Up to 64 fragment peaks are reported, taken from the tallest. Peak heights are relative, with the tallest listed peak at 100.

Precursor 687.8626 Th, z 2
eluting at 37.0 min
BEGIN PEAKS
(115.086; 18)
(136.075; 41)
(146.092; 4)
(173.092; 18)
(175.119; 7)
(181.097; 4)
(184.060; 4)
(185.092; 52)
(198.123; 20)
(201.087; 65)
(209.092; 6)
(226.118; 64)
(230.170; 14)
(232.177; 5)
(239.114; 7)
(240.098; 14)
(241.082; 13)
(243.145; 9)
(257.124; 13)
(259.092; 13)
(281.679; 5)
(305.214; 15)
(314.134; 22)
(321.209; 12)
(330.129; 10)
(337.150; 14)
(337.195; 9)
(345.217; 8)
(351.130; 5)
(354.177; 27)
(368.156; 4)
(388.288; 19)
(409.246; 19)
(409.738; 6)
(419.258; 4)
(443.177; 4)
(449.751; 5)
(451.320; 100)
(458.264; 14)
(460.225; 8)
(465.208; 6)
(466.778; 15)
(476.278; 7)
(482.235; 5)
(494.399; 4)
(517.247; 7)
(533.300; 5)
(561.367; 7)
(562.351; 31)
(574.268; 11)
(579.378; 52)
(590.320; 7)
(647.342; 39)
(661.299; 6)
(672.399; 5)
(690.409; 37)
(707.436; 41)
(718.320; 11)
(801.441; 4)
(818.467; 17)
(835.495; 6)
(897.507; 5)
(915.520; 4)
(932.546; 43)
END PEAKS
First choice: (ac)-AAEEPQQQK(tmtpro)
Certainty: 0.99
PTMs: acetylation on the N-terminus and a TMTpro tag on K9; Backbone bonds with an ion: 7 of 8; Protein's organism: Mus musculus; Neutral mass: 1373.711 Da; Order not shown by the fragments: A1-A2
Interpreted peaks: 173.092: internal AE-CO, 185.092: b2, 198.123: internal PQ-CO, 201.087: internal AE, 226.118: internal PQ, 241.082: internal EE-H2O, 257.124: internal QQ, 259.092: internal EE, 305.214: tag ion, 314.134: b3, 330.129: internal AEE, 354.177: internal PQQ, 409.738: y4-NH3++, 443.177: b4, 451.320: y1, 458.264: y5-NH3++, 466.778: y5++, 482.235: internal PQQQ, 561.367: y2-H2O, 562.351: y2-NH3, 579.378: y2, 690.409: y3-NH3, 707.436: y3, 818.467: y4-NH3, 835.495: y4, 915.520: y5-NH3, 932.546: y5

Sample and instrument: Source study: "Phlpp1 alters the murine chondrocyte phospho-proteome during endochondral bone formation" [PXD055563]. Organism(s): Mus musculus. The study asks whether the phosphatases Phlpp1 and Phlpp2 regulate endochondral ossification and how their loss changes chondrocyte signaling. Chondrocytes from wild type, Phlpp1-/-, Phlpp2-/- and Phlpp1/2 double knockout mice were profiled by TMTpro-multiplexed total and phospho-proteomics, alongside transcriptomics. Sample details: material: chondrocytes; extract: total protein (unenriched); fraction: 05. Peptides were generated by digestion with trypsin. Acquisition instrument: Orbitrap Fusion Lumos.